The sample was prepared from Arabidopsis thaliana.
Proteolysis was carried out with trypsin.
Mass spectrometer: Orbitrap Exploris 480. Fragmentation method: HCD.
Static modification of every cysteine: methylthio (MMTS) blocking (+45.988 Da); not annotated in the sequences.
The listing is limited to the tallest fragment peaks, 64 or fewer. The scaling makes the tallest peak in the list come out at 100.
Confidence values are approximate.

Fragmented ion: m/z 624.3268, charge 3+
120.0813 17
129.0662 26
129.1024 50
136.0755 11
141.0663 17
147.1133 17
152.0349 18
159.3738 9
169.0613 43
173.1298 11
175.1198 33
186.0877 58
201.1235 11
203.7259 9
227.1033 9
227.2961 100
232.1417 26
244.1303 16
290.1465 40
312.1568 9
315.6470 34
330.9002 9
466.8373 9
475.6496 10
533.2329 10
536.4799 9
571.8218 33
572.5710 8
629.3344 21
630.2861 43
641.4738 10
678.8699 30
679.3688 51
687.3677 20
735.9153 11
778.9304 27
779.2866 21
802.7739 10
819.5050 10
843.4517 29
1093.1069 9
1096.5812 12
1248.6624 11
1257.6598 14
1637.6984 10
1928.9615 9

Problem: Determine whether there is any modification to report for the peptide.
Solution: No reportable modification.

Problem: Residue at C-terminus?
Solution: K (lysine).

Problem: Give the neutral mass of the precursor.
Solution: In daltons, 1869.959, from (m/z − 1.00728) × 3.

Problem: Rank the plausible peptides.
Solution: GQESLVDWLRPELSNK (confidence 99%)

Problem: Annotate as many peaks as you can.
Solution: y1 147.1133, y6 687.3677, y9 2+ 571.8218, y10 1257.6598, y10 2+ 629.3344, y11 2+ 678.8699, y13 2+ 778.9304, b2 186.0877, y1-H2O 129.1024, y2-NH3 244.1303, b2-NH3 169.0613

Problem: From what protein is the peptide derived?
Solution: Probable serine/threonine-protein kinase CST (CST, P27450), residues 302 to 317; it is shared, with other genes numbering 1.

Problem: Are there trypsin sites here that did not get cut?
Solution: No, none.

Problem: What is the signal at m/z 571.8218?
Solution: The peak at m/z 571.8218 comes from y9 2+, that is, the last 9 residues (WLRPELSNK), charge 2+.